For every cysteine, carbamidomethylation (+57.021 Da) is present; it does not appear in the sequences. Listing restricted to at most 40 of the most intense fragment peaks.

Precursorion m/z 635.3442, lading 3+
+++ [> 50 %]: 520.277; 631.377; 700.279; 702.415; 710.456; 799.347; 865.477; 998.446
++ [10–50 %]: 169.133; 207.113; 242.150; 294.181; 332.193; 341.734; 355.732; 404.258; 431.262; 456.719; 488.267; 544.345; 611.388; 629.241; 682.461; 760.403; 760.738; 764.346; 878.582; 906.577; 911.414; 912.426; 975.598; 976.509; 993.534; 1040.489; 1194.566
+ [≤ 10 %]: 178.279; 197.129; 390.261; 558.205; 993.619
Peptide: LEVRLVPVSFEDPEFK 99%
Modified residues: none; Formula: C89H138N20O26; Calculated mass: 1903.0091 Da; Precursor mass error: +0.9 ppm; Matched intensity: 36%; Bonds covered: 8 of 15; Order not fixed by the main ion series: L1-L5, E11-D12, P13-E14, F15-K16
Peak annotations:
- b(6), 710.46
- y(8), 998.45
- y(4), 520.28
- b(7)++, 404.26
- y(6), 764.35
- b(8), 906.58
- y(7), 911.41
- y(2), 294.18
- b(5), 611.39
- b(6)++, 355.73
- a(6), 682.46
- y(10), 1194.57
- a(8), 878.58
- b(9)-H2O, 975.60

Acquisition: Species listed for the study: Homo sapiens and Mus musculus. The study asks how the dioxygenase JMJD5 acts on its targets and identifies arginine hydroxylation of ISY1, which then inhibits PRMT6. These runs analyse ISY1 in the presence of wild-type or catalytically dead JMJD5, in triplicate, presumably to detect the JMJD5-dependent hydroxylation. The sample was digested using trypsin. Fragmentation: HCD; instrument: Orbitrap Fusion Lumos.